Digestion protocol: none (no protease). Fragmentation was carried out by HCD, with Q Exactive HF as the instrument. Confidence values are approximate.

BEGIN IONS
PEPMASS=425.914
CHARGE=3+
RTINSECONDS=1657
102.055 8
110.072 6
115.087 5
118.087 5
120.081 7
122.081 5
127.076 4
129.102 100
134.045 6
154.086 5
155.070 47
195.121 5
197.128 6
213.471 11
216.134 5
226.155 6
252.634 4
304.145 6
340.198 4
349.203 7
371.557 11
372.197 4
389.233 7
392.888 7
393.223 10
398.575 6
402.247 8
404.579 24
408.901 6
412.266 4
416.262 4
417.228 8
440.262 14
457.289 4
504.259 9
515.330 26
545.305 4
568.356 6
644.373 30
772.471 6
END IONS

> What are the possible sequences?
RM(ox)ISKEIRQV
Match confidence: firm

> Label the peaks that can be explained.
| m/z | ion |
|---|---|
| 102.055 | E immonium |
| 118.087 | y1 |
| 252.634 | b4++ |
| 304.145 | b2 |
| 372.197 | b6-H2O++ |
| 389.233 | a3 |
| 402.247 | y3 |
| 404.579 | precursor-CH4SO+++ |
| 417.228 | b3 |
| 440.262 | b4-CH4SO |
| 504.259 | b4 |
| 515.330 | y4 |
| 568.356 | b5-CH4SO |
| 644.373 | y5 |
| 772.471 | y6 |

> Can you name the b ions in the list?
b2, b3 and b4.